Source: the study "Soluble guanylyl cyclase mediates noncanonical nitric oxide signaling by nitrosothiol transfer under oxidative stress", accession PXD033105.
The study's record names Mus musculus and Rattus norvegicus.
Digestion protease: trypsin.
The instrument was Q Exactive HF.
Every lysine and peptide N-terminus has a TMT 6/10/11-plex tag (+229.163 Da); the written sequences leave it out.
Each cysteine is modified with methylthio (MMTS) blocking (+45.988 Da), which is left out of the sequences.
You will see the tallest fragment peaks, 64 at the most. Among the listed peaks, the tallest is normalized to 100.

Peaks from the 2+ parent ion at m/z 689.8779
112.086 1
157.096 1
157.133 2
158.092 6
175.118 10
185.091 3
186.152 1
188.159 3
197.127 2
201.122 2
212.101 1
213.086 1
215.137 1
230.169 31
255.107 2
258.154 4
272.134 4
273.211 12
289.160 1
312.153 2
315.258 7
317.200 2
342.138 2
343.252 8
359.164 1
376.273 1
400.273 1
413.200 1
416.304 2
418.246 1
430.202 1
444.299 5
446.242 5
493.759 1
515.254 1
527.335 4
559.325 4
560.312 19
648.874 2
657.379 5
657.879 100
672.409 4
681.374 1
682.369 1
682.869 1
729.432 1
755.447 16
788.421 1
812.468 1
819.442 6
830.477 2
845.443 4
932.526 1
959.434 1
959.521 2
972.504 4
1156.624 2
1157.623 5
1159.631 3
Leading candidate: LTM(ox)LDIASNR [0.99]
Mods: oxidation on M3 | Molecular formula: C55[13C]4H104N15[15N]O19S | Theoretical neutral mass: 1377.7489 Da | Precursor error: -5.5 ppm | Backbone bonds with an ion: 7 of 9 | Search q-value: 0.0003 | Order not fixed by the main ion series: L4-D5, A7-S8
Interpreted peaks: {"y1": 175.12, "y2": 289.16, "y5": 560.31, "y7": 788.42, "b1": 343.25, "b2": 444.30, "b5": 819.44, "b6": 932.53, "y1-NH3": 158.09, "y2-NH3": 272.13, "y3-NH3": 359.16, "y4-NH3": 430.20, "y9-CH4SO": 972.50, "b3-CH4SO": 527.34, "b5-CH4SO": 755.45, "a1": 315.26, "a2": 416.30, "precursor-CH4SO++": 657.88, "immonium R-NH3": 112.09, "tag ion": 230.17}